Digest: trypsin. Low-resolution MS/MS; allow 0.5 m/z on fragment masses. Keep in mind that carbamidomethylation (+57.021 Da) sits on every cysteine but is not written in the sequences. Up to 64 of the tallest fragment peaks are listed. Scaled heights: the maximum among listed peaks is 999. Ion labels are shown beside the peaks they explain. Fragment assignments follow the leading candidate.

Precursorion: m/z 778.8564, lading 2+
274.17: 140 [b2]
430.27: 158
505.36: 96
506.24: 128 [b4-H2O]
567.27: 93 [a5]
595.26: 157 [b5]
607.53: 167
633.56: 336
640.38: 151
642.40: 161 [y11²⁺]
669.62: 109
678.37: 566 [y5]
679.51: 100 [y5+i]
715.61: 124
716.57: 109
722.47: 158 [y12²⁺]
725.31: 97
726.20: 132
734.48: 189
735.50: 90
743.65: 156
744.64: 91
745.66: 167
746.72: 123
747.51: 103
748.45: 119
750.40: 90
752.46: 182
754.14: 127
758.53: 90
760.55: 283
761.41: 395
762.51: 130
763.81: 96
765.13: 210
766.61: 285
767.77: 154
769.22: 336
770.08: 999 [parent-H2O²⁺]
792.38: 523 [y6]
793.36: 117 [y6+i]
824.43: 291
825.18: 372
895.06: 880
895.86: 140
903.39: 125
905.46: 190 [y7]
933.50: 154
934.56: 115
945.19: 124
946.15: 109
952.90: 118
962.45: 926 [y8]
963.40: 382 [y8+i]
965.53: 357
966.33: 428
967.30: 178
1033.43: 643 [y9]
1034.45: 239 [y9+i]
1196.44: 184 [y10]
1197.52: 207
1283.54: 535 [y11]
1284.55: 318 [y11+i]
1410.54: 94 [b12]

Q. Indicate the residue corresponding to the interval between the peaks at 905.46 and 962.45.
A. The match is glycine (G): gap 56.99, residue mass 57.02.

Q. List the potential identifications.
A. LCSYAGLNCEEIK (confidence 99%)